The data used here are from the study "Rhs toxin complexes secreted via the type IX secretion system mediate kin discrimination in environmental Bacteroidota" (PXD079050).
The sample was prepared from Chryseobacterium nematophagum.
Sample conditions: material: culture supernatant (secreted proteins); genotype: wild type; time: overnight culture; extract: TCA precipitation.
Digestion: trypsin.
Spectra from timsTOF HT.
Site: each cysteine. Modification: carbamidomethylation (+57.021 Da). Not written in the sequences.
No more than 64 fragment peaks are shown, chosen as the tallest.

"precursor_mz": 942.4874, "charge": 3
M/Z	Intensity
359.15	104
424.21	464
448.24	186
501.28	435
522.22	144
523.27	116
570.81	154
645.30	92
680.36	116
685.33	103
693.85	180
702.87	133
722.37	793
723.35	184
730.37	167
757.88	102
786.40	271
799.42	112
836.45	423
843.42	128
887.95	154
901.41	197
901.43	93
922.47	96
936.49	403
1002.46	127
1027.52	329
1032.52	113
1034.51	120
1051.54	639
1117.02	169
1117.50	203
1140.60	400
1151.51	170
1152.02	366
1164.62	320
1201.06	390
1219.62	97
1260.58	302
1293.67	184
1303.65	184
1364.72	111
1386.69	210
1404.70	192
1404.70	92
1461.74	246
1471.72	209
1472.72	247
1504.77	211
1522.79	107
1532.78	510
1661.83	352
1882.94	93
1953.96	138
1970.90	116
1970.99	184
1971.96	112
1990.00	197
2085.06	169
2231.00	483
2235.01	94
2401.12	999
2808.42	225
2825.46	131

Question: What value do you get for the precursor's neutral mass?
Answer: M = (m/z − 1.00728) × 3 = 2824.440 Da.

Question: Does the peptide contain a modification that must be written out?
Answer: None to report.

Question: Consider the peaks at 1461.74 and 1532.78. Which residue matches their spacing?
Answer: With a residue mass of 71.04, alanine (A) matches the gap of 71.04.

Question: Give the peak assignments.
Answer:
448.24  y4
723.35  y6
836.45  y7
1051.54  y9
1164.62  y10
1293.67  y11
1364.72  y12
1522.79  y14
843.42  y15++
799.42  b7
1027.52  b9
1140.60  b10
570.81  b10++
1303.65  b11
1404.70  b12
702.87  b12++
1461.74  b13
1532.78  b14
1661.83  b15
887.95  b16++
1990.00  b18
1034.51  y9-NH3
1404.70  y13-NH3
1504.77  y14-H2O
1386.69  b12-H2O
693.85  b12-H2O++
722.37  b13-H2O++
757.88  b14-H2O++
1971.96  b18-H2O
2085.06  b19-H2O
936.49  precursor-H2O+++

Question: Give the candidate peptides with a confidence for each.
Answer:
1) NYGTHILLDIYTGAEINTLFQAETK, probability 99%